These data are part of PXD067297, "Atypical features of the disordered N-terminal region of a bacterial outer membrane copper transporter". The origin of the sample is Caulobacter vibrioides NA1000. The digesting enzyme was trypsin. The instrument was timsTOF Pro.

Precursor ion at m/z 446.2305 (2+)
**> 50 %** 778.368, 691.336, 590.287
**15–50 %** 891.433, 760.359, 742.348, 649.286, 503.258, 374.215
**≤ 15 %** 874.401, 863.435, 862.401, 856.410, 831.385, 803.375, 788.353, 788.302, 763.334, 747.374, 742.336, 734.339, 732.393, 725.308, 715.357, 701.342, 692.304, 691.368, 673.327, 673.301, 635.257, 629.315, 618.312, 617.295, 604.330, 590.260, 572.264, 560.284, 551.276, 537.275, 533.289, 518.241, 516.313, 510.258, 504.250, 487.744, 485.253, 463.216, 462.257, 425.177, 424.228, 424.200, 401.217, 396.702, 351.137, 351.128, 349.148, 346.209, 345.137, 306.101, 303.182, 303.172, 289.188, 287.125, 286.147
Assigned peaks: 286.147 (y2-NH3) | 303.182 (y2) | 374.215 (y3) | 485.253 (y4-H2O) | 503.258 (y4) | 518.241 (b5) | 590.287 (y5) | 673.327 (y6-H2O) | 691.336 (y6) | 760.359 (y7-H2O) | 778.368 (y7)
Possible identities: {"LSTSEAQR": "99%"}
PTMs: none; Calculated mass: 890.4458 Da; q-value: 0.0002; Protein: DNA topoisomerase 4 subunit B (parE, O54479)
Further peaks fit a co-eluting peptide: KQDRYEAVGAAK (3+, m/z 445.91): 289.188 (y3) | 346.209 (y4) | 516.313 (y6) | 891.433 (b7)